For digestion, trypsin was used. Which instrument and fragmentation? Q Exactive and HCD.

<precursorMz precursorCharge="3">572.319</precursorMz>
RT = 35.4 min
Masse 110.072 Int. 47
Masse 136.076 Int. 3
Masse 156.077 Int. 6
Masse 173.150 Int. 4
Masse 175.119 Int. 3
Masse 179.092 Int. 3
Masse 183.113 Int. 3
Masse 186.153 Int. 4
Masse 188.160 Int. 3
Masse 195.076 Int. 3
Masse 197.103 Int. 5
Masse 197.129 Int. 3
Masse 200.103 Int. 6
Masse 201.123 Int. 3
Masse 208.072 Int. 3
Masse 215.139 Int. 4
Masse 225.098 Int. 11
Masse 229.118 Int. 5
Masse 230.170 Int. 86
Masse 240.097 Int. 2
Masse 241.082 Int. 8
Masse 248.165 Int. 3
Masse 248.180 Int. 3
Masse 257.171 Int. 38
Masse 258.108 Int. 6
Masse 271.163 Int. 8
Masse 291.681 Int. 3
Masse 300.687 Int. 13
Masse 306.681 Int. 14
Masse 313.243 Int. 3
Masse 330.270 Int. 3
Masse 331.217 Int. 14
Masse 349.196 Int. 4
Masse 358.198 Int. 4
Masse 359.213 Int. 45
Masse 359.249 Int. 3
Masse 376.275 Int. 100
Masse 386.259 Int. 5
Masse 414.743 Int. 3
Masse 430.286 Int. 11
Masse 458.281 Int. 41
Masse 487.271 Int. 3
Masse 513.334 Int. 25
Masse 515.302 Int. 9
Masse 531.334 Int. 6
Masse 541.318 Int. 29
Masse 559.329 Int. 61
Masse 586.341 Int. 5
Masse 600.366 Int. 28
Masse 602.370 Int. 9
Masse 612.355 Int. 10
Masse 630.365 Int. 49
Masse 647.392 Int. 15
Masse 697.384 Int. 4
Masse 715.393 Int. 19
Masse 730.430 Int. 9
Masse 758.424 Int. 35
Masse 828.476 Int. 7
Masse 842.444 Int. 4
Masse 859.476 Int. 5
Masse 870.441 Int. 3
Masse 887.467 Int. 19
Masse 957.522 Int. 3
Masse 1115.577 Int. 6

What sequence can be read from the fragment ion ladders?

Precursor neutral mass is 1713.935 Da (m/z 572.319, charge state 3+).

y series, C-terminal residue first, counted from water plus a proton (19.018):
y1 376.275: +357.257 = K(+229.16)
y2 513.334: +137.059 = H
y3 600.366: +87.032 = S
y4 715.393: +115.027 = D
y5 828.476: +113.083 = L/I
y6 957.522: +129.046 = E
Delta (MH+ - last y): 757.42 = a stretch that the mass alone does not identify

Start at 1.007 (a proton) and follow the b series from the N-terminus:
b1 359.213: +358.206 = E with the terminal +229.16
b2 458.281: +99.068 = V
b3 559.329: +101.048 = T
b4 630.365: +71.036 = A
b5 758.424: +128.059 = Q
b6 887.467: +129.043 = E
b8 1115.577: +228.110 = a gap that fits D + L/I, or E + V, or M + P (order open)
The last b ion falls 581.35 short of MH+ minus water, which corresponds to a stretch that the mass alone does not identify

The matched peptide reads [TMT6plex]-EVTAQELDSHK[TMT6plex] and has a calculated mass of 1713.930 Da. Telling L from I takes more than these masses.

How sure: near certain, 99%
Identified fragments:
110.072,imm H
183.113,int VT-H2O
197.103,int SH-CO
200.103,int AQ
201.123,int VT
225.098,int SH
229.118,int LD
230.170,cleaved tag
240.097,int QE-H2O
257.171,y2++
258.108,int QE
291.681,y3-H2O++
300.687,y3++
331.217,a1
349.196,y4-H2O++
358.198,y4++
359.213,b1
359.249,y1-NH3
376.275,y1
414.743,y5++
430.286,a2
458.281,b2
513.334,y2
531.334,a3
541.318,b3-H2O
559.329,b3
600.366,y3
602.370,a4
612.355,b4-H2O
630.365,b4
697.384,y4-H2O
715.393,y4
730.430,a5
758.424,b5
828.476,y5
859.476,a6
870.441,b6-NH3
887.467,b6
957.522,y6
1115.577,b8